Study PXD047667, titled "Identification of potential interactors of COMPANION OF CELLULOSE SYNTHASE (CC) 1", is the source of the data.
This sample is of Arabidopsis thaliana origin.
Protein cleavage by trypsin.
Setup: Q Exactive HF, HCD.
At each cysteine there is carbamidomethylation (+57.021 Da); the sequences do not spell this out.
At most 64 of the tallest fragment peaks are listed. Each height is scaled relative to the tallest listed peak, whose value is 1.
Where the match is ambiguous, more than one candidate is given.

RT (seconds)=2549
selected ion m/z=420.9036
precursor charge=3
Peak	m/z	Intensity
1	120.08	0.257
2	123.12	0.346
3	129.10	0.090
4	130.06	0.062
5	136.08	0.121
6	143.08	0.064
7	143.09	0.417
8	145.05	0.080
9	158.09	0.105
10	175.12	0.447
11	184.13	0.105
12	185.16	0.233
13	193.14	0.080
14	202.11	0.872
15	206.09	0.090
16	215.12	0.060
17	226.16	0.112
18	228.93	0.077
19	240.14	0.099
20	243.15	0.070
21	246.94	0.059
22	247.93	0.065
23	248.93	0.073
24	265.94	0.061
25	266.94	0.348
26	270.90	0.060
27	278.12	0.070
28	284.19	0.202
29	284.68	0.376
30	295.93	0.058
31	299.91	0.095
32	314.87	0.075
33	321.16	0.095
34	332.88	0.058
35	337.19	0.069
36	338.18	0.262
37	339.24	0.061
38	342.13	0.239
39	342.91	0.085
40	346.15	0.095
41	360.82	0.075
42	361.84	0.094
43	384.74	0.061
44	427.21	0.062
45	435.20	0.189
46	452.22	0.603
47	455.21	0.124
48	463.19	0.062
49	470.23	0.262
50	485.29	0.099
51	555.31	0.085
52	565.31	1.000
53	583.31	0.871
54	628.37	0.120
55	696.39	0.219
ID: KPEDLILNYR, probability 99%
Formula: C57H93N15O17; Precursor error: +1.3 ppm; Residues whose order the peaks leave open: K1-P2, E3-D4
Fragment matches: imm. Y at 136.08, y1-NH3+ at 158.09, y1+ at 175.12, b2+ at 226.16, internal-NY at 278.12, y2-NH3+ at 321.16, b3-H2O+ at 337.19, y2+ at 338.18, internal-PED at 342.13, y3-NH3+ at 435.20, y3+ at 452.22, internal-PEDL at 455.21, b4+ at 470.23, a5+ at 555.31, y4+ at 565.31, b5+ at 583.31, b6+ at 696.39